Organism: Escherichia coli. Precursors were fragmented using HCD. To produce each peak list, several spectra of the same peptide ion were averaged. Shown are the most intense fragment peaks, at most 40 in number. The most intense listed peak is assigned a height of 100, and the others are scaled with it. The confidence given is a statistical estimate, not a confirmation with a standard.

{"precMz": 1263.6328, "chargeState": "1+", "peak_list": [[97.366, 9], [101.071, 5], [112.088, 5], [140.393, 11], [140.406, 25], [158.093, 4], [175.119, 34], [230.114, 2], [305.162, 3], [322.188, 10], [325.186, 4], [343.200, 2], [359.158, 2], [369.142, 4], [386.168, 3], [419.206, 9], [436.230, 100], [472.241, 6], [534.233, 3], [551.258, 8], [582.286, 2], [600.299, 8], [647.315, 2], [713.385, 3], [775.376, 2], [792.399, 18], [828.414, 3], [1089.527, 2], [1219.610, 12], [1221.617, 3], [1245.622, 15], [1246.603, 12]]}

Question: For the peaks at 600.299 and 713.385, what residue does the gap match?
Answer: Peak-to-peak difference 113.086; matches leucine or isoleucine (L/I), residue mass 113.084.

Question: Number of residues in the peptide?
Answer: Its length is 10 residues.

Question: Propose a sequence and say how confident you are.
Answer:
1. LTQEQLDNFR	very high

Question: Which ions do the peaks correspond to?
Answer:
m/z 101.071: imm Q
m/z 112.088: imm R-NH3
m/z 175.119: y1+
m/z 230.114: int(TQ)
m/z 322.188: y2+
m/z 343.200: b3+
m/z 359.158: int(TQE)
m/z 386.168: int(QEQ)
m/z 436.230: y3+
m/z 472.241: b4+
m/z 551.258: y4+
m/z 582.286: b5-H2O+
m/z 600.299: b5+
m/z 647.315: y5-NH3+
m/z 713.385: b6+
m/z 775.376: y6-NH3+
m/z 792.399: y6+
m/z 828.414: b7+
m/z 1089.527: b9+
m/z 1245.622: precursor-H2O+
m/z 1246.603: precursor-NH3+

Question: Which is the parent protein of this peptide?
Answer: Pyruvate dehydrogenase E1 component (aceE, P0AFG8), residues 158 to 167.

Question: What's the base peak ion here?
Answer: The identity of the m/z 436.230 peak is y3+: the last 3 residues (NFR), charge 1+.

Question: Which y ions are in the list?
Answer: y1, y2, y3, y4 and y6.

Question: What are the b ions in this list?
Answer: b3, b4, b5, b6, b7 and b9.